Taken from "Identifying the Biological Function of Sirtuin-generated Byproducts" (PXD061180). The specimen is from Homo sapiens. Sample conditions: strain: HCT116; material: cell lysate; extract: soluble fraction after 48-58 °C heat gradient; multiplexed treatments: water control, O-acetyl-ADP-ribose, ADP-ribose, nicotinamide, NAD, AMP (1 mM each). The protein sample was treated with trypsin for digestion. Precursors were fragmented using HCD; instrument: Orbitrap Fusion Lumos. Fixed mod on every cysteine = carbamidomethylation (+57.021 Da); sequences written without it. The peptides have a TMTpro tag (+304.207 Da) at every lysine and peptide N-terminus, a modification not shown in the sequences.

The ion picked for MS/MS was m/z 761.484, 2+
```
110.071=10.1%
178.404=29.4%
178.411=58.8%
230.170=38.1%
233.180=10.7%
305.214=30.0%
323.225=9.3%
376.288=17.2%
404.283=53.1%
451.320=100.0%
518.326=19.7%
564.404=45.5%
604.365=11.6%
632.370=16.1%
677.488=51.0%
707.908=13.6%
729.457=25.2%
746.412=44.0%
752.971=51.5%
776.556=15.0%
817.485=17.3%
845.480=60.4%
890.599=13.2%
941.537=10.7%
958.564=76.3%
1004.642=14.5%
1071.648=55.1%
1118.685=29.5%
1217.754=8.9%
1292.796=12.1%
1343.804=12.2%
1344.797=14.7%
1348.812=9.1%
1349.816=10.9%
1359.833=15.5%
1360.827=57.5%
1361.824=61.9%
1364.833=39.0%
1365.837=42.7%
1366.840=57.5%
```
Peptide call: VNNNVLIK (99%)
Modified residues: only the fixed ones
Elemental formula: C56[13C]14H122N14[15N]4O18
Cleavages seen: 7 of 7
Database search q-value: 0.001
Source protein: Lysophospholipase D GDPD1 (GDPD1, Q8N9F7)
Residues whose order the peaks leave open: none
Peak assignments: 451.320 (y1), 958.564 (b6), 845.480 (b5), 1071.648 (b7), 404.283 (b1), 752.971 (parent-NH3 2+), 677.488 (y3), 564.404 (y2), 746.412 (b4), 305.214 (whole tag), 1118.685 (y7), 518.326 (b2), 817.485 (a5), 376.288 (a1), 632.370 (b3), 776.556 (y4), 1004.642 (y6), 890.599 (y5), 941.537 (b6-NH3)